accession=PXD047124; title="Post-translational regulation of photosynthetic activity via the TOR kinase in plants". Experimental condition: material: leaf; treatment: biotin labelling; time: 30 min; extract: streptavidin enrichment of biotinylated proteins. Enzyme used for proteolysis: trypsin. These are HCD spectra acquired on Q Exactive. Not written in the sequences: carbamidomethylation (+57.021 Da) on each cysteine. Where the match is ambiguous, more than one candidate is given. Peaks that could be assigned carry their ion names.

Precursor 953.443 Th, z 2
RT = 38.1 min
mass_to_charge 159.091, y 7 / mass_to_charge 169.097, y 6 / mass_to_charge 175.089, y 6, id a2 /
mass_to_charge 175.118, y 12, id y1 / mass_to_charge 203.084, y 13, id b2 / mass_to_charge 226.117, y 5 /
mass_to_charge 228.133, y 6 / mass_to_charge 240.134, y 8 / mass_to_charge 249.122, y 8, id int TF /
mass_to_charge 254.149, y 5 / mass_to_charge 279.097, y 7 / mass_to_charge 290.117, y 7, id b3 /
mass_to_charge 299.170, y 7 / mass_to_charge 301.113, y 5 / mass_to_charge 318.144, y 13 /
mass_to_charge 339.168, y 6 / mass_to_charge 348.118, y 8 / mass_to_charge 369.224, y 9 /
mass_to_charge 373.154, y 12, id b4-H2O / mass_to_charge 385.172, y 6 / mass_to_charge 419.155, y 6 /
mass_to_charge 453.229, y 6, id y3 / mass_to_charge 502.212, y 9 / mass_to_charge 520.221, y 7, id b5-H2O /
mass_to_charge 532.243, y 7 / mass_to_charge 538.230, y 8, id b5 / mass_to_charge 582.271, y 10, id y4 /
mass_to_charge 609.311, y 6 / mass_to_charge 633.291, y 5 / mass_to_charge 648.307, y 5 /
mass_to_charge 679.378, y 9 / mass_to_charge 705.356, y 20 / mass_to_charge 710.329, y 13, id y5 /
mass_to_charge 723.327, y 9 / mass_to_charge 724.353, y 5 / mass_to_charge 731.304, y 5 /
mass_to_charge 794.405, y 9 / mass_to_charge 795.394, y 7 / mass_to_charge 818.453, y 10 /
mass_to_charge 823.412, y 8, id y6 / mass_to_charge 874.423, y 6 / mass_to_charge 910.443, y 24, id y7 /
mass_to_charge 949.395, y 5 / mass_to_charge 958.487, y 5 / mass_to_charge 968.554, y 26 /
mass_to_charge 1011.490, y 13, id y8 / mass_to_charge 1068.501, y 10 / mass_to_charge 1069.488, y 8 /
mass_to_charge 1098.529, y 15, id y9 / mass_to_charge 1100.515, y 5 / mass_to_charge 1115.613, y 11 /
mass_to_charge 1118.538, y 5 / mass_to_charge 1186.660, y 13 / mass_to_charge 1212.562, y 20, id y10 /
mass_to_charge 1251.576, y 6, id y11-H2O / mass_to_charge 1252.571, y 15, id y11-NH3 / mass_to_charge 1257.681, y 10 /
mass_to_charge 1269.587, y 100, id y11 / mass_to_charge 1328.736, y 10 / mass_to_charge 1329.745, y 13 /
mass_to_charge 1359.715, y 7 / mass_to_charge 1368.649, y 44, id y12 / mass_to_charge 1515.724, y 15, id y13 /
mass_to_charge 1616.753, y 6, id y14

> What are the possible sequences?
MASTFVGNSTSIQEMFR, near certain

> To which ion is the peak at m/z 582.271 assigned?
The signal at m/z 582.271 is annotated y4: the last 4 residues (EMFR), charge 1+.